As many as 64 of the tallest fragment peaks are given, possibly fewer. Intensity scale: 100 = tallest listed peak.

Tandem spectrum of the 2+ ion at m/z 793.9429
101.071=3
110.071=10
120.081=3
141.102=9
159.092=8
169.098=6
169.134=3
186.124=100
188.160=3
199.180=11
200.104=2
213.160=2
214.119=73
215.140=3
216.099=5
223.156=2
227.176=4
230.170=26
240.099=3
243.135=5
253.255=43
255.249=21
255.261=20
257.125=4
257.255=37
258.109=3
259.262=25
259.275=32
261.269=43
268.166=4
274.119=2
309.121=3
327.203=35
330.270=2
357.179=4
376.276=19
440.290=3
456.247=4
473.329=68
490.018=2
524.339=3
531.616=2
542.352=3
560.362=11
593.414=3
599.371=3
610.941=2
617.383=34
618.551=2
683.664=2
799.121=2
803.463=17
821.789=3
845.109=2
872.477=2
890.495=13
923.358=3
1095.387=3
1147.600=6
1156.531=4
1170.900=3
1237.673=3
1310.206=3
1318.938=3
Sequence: NVIIEQSWGSPK(+229.16) (99%)
PTMs: a TMT 6/10/11-plex tag on K12; Intensity explained: 59%; Cleavages seen: 9 of 11; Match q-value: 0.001; Protein's organism: Mytilus galloprovincialis; Neutral mass: 1585.871 Da; Stretches of unproven order: N1-V2, E5-Q6
Annotated peaks: imm Q (101.071); imm W (159.092); a(2) (186.124); II-CO internal (199.180); VI internal (213.160); b(2) (214.119); IE-CO internal (215.140); QS internal (216.099); II internal (227.176); intact tag (230.170); EQ-H2O internal (240.099); IE internal (243.135); EQ internal (258.109); SW internal (274.119); b(3) (327.203); y(1) (376.276); b(4) (440.290); y(2) (473.329); y(3)-H2O (542.352); y(3) (560.362); y(4)-H2O (599.371); y(4) (617.383); y(5) (803.463); y(6)-H2O (872.477); y(6) (890.495); y(8) (1147.600)

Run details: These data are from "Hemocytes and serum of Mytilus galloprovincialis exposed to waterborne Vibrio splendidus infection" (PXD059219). The sample was sourced from Mytilus galloprovincialis. Conditions of this sample: run type: fraction series; material: hemocytes; tmt mix: 5 control and 5 Vibrio splendidus infected pools; fraction: high pH fraction 4. The digest was prepared with trypsin. Source instrument: LTQ Orbitrap Elite.